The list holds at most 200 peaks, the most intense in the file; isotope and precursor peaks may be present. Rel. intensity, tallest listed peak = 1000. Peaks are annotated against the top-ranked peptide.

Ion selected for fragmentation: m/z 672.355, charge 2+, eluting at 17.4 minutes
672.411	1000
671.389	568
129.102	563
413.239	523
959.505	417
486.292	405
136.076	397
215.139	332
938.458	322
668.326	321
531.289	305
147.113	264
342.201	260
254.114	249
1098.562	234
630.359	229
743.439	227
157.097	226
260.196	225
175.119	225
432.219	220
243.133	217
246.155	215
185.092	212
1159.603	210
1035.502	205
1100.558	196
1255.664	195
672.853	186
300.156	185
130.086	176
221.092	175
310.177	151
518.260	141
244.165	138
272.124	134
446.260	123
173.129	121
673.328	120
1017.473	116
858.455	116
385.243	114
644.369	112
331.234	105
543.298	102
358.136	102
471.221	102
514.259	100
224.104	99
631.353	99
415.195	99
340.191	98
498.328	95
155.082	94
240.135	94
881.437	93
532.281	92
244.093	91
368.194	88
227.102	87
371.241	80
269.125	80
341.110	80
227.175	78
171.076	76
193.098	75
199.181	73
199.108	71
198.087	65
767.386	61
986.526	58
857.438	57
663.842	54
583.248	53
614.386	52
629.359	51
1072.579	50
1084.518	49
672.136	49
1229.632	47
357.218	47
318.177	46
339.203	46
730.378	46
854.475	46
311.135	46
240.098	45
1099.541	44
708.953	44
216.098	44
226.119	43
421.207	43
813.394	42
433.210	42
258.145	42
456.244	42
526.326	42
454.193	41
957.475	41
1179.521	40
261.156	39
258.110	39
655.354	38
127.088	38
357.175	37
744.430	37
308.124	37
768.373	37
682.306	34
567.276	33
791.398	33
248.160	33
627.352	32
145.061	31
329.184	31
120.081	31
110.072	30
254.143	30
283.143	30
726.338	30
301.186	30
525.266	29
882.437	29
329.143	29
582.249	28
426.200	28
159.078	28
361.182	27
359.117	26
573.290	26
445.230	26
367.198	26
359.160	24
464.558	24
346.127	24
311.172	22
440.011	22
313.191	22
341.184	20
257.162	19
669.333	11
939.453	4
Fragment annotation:
* 147.11 = y1 +K
* 260.20 = y2 +L
* 486.29 = y4 +PE
* 614.39 = y5 +K
* 858.46 = y7 +DE
* 959.51 = y8 +T
* 1072.58 = y9 +I
* 185.09 = b2 +SP
* 272.12 = b3 +S
* 1084.52 = b10
* 129.10 = y1-H2O
* 130.09 = y1-NH3
* 254.11 = b3-H2O
* 367.20 = b4-H2O
* 157.10 = a2
* 663.84 = precursor-NH3^2
* 346.13 = int TDE
Peptide call: SPSITDEKPELK - 99%
Elemental formula: C58H98N14O22
Calculated monoisotopic mass: 1342.6980 Da
Bonds covered: 8 of 11
Protein match: Microtubule-associated protein futsch (LOC725131, A0A7M7SP15)
Organism: Apis mellifera
Neutral mass: 1342.695 Da
Residues the ladder does not order: S1-P2, D6-E7, P9-E10
Probably mixed in: GSALC(+57.02)ALNNSNPK (2+), giving b2 145.06, b3 216.10, y2 244.17, b4 329.18, b7 673.33, y9 1017.47

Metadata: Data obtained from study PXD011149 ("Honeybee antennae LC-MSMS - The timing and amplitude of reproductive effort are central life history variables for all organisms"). The sample was sourced from Apis mellifera. Digestion protease: trypsin. Recorded on Q Exactive.